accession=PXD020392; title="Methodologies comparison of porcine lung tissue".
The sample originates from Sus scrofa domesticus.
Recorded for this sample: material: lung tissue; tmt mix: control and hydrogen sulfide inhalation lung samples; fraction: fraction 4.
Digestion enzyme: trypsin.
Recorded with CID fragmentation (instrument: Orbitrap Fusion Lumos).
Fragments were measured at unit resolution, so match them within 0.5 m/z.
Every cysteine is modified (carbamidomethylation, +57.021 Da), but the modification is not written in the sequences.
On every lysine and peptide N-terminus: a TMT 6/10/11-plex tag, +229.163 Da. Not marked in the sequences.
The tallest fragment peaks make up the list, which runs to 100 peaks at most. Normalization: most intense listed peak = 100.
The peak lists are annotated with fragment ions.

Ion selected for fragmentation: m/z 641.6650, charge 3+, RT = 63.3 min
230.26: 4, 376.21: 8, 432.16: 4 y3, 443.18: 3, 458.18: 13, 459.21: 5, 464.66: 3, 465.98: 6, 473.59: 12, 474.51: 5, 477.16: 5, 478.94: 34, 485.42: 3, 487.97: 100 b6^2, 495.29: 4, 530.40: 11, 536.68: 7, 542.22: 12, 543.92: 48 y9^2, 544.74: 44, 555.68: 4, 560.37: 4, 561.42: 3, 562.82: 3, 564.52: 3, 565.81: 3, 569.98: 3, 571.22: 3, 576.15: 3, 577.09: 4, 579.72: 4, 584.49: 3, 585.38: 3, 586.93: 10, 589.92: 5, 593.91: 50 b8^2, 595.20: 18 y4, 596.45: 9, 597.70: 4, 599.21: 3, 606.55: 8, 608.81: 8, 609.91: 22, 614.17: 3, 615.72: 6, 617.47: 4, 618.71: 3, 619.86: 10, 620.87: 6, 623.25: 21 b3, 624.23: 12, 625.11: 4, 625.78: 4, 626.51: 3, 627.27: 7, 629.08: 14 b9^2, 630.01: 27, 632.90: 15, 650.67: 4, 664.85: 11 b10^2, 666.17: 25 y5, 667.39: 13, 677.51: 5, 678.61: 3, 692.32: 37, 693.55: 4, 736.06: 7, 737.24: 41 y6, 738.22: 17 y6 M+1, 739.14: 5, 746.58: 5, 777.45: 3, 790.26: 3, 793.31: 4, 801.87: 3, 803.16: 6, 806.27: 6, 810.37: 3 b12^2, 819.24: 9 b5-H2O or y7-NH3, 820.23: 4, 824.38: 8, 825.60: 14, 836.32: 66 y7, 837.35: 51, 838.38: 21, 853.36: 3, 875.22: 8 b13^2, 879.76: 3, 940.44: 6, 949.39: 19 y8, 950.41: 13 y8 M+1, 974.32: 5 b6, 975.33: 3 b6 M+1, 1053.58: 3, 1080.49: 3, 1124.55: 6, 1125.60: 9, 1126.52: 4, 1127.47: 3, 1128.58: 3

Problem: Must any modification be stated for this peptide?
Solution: Modifications to report: none.

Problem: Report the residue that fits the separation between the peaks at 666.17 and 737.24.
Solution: It works out to 71.07, which fits alanine (A) (residue mass 71.04).

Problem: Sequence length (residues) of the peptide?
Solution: It contains 14 residues.

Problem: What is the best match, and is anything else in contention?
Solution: DYDLTHIVAAYQER - 99%

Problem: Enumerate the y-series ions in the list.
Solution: y3, y4, y5, y6, y7, y8 and y9.

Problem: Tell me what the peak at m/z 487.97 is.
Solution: Identity of m/z 487.97: b6^2 - the first 6 residues (DYDLTH), charge 2+.

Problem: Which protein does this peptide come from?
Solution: Transmembrane protein 231 (A0A4X1SVI8), residues 242 to 255; it is shared, with other genes numbering 2.